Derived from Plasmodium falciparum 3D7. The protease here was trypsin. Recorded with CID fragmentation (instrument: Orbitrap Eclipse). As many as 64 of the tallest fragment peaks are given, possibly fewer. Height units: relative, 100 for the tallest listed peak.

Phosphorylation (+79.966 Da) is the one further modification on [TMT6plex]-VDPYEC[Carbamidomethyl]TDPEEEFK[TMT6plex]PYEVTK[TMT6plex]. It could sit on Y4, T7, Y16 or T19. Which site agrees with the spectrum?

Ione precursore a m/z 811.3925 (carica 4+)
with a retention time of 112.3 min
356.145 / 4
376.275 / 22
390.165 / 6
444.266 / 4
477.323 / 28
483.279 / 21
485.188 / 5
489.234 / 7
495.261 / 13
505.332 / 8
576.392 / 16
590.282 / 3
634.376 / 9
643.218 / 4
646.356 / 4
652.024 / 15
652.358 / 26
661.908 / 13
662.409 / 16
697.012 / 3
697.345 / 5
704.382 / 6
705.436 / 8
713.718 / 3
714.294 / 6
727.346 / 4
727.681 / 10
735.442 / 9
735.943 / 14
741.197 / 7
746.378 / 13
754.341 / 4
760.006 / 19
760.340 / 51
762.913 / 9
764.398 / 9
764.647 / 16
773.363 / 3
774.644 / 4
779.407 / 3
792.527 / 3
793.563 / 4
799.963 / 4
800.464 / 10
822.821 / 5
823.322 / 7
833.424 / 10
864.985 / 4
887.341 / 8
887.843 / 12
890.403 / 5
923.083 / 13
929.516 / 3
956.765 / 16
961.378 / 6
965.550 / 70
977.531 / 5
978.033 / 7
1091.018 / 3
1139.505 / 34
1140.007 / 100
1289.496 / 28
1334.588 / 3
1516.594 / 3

The modified site is T7, giving [TMT6plex]-VDPYEC[Carbamidomethyl]T[Phospho]DPEEEFK[TMT6plex]PYEVTK[TMT6plex]. The observation of b4 at 704.382 and b5 at 833.424 is consistent with T7 and inconsistent with Y4. Modification at T7 explains y6 at 965.550, b14²⁺ at 1139.505 and b8 at 1289.496; modification at Y16 does not. Fits T7, not T19: y2 at 477.323, y6 at 965.550 and b14²⁺ at 1139.505.

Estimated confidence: 95%
Interpreted peaks: 356.145 PEE internal | 376.275 y1 | 390.165 PYE internal | 444.266 b2 | 477.323 y2 | 483.279 y6²⁺ | 485.188 PEEE internal | 489.234 PYEV internal | 576.392 y3 | 590.282 PYEVT internal | 634.376 EFK[TMT6plex] internal | 652.024 y12³⁺ | 652.358 y12³⁺ 13C | 661.908 y7²⁺ | 662.409 y7²⁺ 13C | 704.382 b4 | 705.436 y4 | 735.442 y8²⁺ | 735.943 y8²⁺ 13C | 799.963 y9²⁺ | 833.424 b5 | 965.550 y6 | 977.531 y12²⁺ | 978.033 y12²⁺ 13C | 1139.505 b14²⁺ | 1289.496 b8